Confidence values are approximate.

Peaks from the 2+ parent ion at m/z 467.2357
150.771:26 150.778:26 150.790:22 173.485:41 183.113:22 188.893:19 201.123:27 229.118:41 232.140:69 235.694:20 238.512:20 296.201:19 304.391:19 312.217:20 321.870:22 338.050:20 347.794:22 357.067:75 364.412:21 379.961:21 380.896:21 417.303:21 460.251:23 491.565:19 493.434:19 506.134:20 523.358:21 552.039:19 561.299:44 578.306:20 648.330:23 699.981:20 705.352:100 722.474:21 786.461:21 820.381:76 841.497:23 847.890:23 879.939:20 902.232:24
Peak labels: 232.14 y2, 460.25 y4, 561.30 y5, 648.33 y6, 705.35 y7, 820.38 y8, 229.12 b2, 201.12 a2
Match: LDGSTLDGR [confident, 99%]
Modifications: none
Elemental formula: C37H64N12O16
Precursor mass error: +0.6 ppm
Share of listed intensity explained: 35%
Protein match: RRM domain-containing protein (CHLRE_17g725301v5, A0A2K3CQK5)
Residues whose order the peaks leave open: L6-D7, G8-R9

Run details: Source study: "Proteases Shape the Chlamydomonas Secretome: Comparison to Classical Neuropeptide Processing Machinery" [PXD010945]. This sample is of Chlamydomonas reinhardtii origin. Experimental condition: material: soluble secretome of mating gametes; extract: SDS-PAGE gel slice, tryptic digest. Proteins were digested with trypsin. Acquisition instrument: Orbitrap Fusion.